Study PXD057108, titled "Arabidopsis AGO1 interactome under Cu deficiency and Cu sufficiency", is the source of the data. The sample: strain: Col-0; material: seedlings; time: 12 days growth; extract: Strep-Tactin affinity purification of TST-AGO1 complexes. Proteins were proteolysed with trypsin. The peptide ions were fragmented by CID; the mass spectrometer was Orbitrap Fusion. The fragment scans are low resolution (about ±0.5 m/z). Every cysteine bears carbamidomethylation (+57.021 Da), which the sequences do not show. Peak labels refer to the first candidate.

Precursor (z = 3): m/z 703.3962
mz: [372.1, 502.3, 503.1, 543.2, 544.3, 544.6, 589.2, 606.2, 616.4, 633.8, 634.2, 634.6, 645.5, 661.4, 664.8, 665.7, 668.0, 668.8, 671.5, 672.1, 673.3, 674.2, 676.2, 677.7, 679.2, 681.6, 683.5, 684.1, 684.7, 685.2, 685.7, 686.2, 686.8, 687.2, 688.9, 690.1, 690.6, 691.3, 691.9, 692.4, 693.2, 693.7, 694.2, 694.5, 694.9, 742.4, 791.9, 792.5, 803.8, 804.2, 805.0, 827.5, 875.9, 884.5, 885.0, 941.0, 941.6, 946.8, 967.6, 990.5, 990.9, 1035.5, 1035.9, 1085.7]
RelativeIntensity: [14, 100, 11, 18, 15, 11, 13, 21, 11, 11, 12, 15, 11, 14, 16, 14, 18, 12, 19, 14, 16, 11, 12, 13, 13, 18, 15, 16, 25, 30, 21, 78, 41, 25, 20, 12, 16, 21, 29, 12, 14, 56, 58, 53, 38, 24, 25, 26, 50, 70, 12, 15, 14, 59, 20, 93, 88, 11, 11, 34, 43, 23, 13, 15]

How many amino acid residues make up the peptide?
Peptide length = 20 residues.

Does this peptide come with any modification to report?
No, none.

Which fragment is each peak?
y4 (502.3), y18²⁺ (941.0), b16²⁺ (804.2), y17²⁺ (884.5), y19²⁺ (990.9), y15²⁺ (791.9), y14²⁺ (742.4), y10²⁺ (543.2), y16²⁺ (827.5), b19²⁺ (967.6), y4+i (503.1)

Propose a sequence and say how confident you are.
{"KVINAVSVIVGPKEGDTPER": 0.99}

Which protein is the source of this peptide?
NAD(P)-binding Rossmann-fold superfamily protein (At4g18810, F4JRN8), residues 190 to 209 (not unique: other genes encoding it, 2).

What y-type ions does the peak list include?
y4, y10, y14, y15, y16, y17, y18 and y19.

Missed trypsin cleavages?
missed=2; after K1 and K13.

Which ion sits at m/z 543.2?
Ion: y10²⁺. m/z: 543.2. Corresponds to the last 10 residues (GPKEGDTPER), charge 2+.